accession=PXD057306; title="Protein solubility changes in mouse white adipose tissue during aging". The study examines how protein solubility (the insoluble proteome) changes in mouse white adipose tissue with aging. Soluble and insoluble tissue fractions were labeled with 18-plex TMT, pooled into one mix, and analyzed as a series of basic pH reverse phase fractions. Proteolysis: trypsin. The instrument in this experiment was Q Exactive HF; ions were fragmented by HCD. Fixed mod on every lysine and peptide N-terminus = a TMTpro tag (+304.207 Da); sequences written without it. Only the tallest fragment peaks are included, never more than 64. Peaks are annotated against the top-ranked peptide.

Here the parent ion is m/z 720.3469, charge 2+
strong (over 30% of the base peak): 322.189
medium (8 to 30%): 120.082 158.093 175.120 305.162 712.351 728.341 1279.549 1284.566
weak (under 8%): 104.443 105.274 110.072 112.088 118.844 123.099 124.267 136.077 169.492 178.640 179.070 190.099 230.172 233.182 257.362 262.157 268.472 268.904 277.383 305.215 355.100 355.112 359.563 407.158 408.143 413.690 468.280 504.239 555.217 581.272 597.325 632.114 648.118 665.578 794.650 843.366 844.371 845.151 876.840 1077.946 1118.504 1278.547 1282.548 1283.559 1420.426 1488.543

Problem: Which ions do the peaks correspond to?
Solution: immonium R-NH3 (112.088); immonium F (120.082); immonium Y (136.077); y1-NH3 (158.093); y1 (175.120); y2-NH3 (305.162); intact tag (305.215); y2 (322.189); int. DFSG (407.158); b1 (468.280); y5 (581.272); b2 (597.325); b3 (712.351); y6 (728.341); y7 (843.366); b7 (1118.504)

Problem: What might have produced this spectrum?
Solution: YEDFSGDFR, very strong, 99%